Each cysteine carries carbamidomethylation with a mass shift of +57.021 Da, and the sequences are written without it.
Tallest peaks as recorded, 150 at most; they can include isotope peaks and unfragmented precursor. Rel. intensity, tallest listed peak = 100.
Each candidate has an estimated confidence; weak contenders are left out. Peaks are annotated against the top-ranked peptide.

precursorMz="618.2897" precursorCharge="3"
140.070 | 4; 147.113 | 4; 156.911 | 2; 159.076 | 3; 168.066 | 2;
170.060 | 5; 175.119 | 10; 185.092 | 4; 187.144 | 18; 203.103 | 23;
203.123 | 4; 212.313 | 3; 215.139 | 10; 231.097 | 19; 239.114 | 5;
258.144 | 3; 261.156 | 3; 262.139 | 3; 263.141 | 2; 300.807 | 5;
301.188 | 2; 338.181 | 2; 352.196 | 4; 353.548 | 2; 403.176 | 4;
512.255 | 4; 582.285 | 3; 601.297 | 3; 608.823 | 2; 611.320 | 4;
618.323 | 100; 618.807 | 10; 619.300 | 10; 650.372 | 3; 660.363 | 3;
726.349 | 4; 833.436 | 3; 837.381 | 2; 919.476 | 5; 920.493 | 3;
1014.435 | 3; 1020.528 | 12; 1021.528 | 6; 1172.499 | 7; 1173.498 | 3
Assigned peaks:
mz,ion
147.113,y1 +K
261.156,y2 +N
512.255,y4 +NH
611.320,y5 +V
726.349,y6 +D
1014.435,y8 +CQ
1172.499,y10 +GT
231.097,b2 +TE
582.285,b5 +ITH
837.381,y7-NH3
203.103,a2
258.144,internal-VGT
338.181,internal-THV
352.196,internal-ITH
1173.498,y10 isotope
Possible identities:
  TEITHVGTCQDVNHNK 99%
Formula: C75H121N25O28S | Matched intensity: 27% | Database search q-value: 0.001 | From protein: Desmoplakin (Dsp, F1LMV6) | Protein positions: 645-660 | Species: Rattus norvegicus | Stretches of unproven order: T1-E2, I3-H5, G7-T8, C9-Q10, N13-H14

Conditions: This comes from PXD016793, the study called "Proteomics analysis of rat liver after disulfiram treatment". The origin of the sample is Rattus norvegicus. Sample conditions: strain: Sprague-Dawley; material: liver; treatment: disulfiram; dose: 100 mg/kg body weight; medium: standard diet; time: 12 weeks. Protease for the digest: trypsin. Note that the data were acquired on Q Exactive with HCD fragmentation.